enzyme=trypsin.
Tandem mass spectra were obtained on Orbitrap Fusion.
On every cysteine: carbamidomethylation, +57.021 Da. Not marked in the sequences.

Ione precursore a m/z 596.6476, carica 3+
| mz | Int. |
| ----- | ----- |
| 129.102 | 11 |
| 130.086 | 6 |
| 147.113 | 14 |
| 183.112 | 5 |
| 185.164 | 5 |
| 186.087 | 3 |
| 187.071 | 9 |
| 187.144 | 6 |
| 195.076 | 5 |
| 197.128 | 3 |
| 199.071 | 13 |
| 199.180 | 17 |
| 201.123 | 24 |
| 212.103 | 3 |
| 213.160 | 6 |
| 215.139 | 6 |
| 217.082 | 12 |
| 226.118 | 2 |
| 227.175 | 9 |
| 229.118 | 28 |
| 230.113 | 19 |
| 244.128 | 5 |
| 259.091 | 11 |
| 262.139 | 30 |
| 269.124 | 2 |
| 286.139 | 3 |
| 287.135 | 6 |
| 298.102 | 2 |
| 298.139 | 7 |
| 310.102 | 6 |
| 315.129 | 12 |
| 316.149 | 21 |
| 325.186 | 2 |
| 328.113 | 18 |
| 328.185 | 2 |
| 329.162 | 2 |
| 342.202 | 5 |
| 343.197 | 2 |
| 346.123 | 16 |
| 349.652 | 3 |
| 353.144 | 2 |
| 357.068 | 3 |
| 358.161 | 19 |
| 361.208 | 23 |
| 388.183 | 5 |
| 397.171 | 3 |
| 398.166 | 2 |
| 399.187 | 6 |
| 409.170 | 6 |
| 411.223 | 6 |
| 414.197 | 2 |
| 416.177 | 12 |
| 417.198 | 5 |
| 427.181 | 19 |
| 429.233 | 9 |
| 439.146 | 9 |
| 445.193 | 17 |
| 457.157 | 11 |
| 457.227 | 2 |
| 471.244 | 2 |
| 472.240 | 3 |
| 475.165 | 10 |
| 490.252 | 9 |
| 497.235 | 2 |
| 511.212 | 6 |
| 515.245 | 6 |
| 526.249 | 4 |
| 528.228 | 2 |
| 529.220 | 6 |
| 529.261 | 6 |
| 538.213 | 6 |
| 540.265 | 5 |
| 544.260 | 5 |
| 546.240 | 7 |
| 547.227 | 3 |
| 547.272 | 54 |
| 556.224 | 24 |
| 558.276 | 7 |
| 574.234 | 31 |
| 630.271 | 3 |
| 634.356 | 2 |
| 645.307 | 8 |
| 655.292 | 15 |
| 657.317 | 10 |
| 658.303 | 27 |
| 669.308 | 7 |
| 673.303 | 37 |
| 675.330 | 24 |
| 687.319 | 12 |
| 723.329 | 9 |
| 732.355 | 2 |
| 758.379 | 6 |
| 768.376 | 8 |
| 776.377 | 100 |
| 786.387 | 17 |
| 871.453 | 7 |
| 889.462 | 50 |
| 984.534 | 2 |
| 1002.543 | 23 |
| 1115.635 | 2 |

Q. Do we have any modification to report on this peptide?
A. No, none to report.

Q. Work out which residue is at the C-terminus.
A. K = lysine.

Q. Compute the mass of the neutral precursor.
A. Taking the proton mass 1.00728 off the m/z and then multiplying by 3 gives 1786.921 Da.

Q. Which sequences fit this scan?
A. VEESEVIIITQGEVDK (prob. 0.99)

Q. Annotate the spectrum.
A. 129.10 (y1-H2O+), 130.09 (y1-NH3+), 147.11 (y1+), 185.16 (int. VI-CO), 186.09 (int. QG), 187.07 (int. GE), 187.14 (int. IT-CO), 197.13 (int. IT-H2O), 199.07 (int. ES-H2O), 199.18 (int. II-CO), 201.12 (a2+), 212.10 (int. TQ-H2O), 213.16 (int. VI), 215.14 (int. IT), 217.08 (int. ES), 227.18 (int. II), 229.12 (b2+), 230.11 (int. TQ), 244.13 (y2-H2O+), 259.09 (int. EE), 262.14 (y2+), 269.12 (int. TQG-H2O), 286.14 (int. GEV), 287.14 (int. TQG), 298.14 (int. SEV-H2O), 315.13 (int. QGE), 316.15 (int. SEV), 328.11 (int. EES-H2O), 329.16 (y6-H2O++), 342.20 (int. EVI), 343.20 (y3-H2O+), 346.12 (int. EES), 358.16 (b3+), 361.21 (y3+), 414.20 (int. QGEV), 416.18 (int. TQGE), 417.20 (a4+), 427.18 (b4-H2O+), 429.23 (int. SEVI), 445.19 (b4+), 472.24 (y4-H2O+), 475.17 (int. EESE), 490.25 (y4+), 529.26 (y5-H2O+), 546.24 (a5+), 547.27 (y5+), 556.22 (b5-H2O+), 574.23 (b5+), 645.31 (a6+), 655.29 (b6-H2O+), 657.32 (y6-H2O+), 658.30 (y6-NH3+), 673.30 (b6+), 675.33 (y6+), 768.38 (b7-H2O+), 776.38 (y7+), 786.39 (b7+), 871.45 (y8-H2O+), 889.46 (y8+), 984.53 (y9-H2O+), 1002.54 (y9+), 1115.64 (y10+)